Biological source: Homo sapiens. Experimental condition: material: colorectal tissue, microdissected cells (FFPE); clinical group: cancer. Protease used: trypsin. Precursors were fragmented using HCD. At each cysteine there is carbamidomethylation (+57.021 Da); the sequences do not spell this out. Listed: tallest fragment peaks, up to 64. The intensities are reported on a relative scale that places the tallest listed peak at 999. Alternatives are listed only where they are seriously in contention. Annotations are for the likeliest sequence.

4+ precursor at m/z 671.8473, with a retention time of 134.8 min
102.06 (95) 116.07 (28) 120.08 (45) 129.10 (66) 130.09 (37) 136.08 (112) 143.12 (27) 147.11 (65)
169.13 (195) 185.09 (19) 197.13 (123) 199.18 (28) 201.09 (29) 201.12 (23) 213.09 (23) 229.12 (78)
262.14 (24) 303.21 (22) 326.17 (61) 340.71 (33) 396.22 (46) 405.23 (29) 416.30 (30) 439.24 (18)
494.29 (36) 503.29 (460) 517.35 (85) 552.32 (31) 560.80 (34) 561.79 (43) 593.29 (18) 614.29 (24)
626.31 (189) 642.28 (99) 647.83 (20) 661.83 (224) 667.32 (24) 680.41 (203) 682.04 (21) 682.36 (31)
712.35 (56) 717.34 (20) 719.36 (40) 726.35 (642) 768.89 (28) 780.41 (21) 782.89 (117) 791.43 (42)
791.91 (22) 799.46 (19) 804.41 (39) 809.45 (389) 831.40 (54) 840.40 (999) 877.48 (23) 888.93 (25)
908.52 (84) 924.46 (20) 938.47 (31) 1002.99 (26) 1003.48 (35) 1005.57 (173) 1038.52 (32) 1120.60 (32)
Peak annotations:
imm. E: 102.06
y1-H2O: 129.10
y1-NH3: 130.09
imm. Y: 136.08
y1: 147.11
internal PV-CO: 169.13
internal DP-CO: 185.09
internal PV: 197.13
internal EA: 201.09
internal VE-CO: 201.12
internal DP: 213.09
internal VE: 229.12
y2: 303.21
internal LDP: 326.17
y5 2+: 340.71
y6-H2O 2+: 396.22
y6 2+: 405.23
y3: 416.30
y8-H2O 2+: 494.29
y8 2+: 503.29
y4: 517.35
y9 2+: 560.80
b10 2+: 561.79
a5: 614.29
b11 2+: 626.31
b5: 642.28
b12 2+: 661.83
y5: 680.41
b13-H2O 2+: 717.34
b13 2+: 726.35
b14 2+: 782.89
y6: 809.45
b15-H2O 2+: 831.40
b15 2+: 840.40
b16 2+: 888.93
y7: 908.52
b17 2+: 938.47
b18 2+: 1002.99
b18 2+ M+1: 1003.48
y8: 1005.57
y9: 1120.60
Sequence: (ac)-AENREPRGAVEAELDPVEYTLRK
Chance of being right: 99%
PTMs: acetylation on the N-terminus; Elemental formula: C115H186N34O40; Monoisotopic mass: 2683.3566 Da; Intensity explained: 89%; Bonds covered: 14 of 22; From protein: Ribonuclease P protein subunit p20 (POP7, O75817); Location: 2-24; Taxon: Homo sapiens